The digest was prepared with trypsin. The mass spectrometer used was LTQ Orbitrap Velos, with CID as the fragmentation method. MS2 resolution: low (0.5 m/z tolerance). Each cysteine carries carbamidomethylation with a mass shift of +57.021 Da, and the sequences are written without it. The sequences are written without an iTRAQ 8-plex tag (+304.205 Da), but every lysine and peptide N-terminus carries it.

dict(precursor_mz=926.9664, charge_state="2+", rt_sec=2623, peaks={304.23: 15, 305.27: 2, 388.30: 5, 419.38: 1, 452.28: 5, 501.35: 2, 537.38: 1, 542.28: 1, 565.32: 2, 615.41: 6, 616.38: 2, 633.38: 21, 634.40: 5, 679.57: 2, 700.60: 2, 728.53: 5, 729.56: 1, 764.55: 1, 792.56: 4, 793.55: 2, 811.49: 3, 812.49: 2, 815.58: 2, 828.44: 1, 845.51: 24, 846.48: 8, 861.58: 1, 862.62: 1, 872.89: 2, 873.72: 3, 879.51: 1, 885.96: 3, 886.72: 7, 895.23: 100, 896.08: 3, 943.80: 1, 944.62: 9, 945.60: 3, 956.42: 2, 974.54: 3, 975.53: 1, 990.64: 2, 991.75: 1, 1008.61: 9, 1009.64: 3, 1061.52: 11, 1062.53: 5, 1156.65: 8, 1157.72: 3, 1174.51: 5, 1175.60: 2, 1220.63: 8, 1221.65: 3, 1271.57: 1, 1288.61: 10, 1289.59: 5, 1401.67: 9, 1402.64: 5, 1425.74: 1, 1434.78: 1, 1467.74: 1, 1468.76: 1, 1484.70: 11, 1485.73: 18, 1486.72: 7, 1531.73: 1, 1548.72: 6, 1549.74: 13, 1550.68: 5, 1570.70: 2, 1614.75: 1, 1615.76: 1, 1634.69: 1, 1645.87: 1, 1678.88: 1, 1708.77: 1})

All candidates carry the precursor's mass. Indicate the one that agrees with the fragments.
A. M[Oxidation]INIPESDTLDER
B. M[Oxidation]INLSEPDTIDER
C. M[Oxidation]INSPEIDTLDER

Answer: B
The b and y ions that match come to 15 for A, 19 for B and 15 for C.

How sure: near certain, 99%
Peak assignments: 304.23 (y2), 452.28 (b1), 565.32 (b2), 615.41 (y5-H2O), 633.38 (y5), 634.40 (y5 M+1), 679.57 (b3), 792.56 (b4), 793.55 (b4 M+1), 845.51 (y7), 846.48 (y7 M+1), 974.54 (y8), 975.53 (y8 M+1), 990.64 (b6-H2O), 991.75 (b6-H2O M+1), 1008.61 (b6), 1009.64 (b6 M+1), 1061.52 (y9), 1062.53 (y9 M+1), 1156.65 (y10-H2O), 1157.72 (y10-H2O M+1), 1174.51 (y10), 1175.60 (y10 M+1), 1220.63 (b8), 1221.65 (b8 M+1), 1288.61 (y11), 1289.59 (y11 M+1), 1401.67 (y12), 1402.64 (y12 M+1), 1434.78 (b10), 1549.74 (b11), 1550.68 (b11 M+1), 1678.88 (b12)